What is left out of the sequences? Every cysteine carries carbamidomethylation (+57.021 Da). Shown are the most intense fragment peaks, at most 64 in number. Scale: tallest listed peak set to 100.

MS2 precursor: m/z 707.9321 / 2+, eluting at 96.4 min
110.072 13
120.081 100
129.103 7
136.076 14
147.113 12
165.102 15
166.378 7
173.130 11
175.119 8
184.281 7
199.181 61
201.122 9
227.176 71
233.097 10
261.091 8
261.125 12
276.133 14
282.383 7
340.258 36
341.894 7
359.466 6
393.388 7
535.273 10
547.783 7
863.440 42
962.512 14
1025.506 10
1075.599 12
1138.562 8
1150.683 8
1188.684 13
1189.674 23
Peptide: LILLVTQVTASEK - 0.99
Calculated mass: 1413.8443 Da
Bonds covered: 6 of 12
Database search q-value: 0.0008
Protein: WD repeat-containing protein 43 (Wdr43, Q6ZQL4)
Residues: 570-582
Fragment ions:
110.072 13 ?
120.081 100 ?
129.103 7 y1-18
136.076 14 ?
147.113 12 y1
165.102 15 ?
166.378 7 ?
173.130 11 int. VT-28
175.119 8 ?
184.281 7 ?
199.181 61 a2
201.122 9 int. VT
227.176 71 b2
233.097 10 ?
261.091 8 ?
261.125 12 ?
276.133 14 ?
282.383 7 ?
340.258 36 b3
341.894 7 ?
359.466 6 ?
393.388 7 ?
535.273 10 y5
547.783 7 ?
863.440 42 y8
962.512 14 y9
1025.506 10 ?
1075.599 12 y10
1138.562 8 ?
1150.683 8 ?
1188.684 13 y11
1189.674 23 ?

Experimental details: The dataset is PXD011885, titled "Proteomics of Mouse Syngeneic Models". The sample was sourced from Mus musculus. Sample conditions: strain: EMT6; tumor type: breast cancer; extract: membrane-enriched fraction. The proteins had been digested by trypsin. Instrument: Q Exactive; fragmentation: HCD.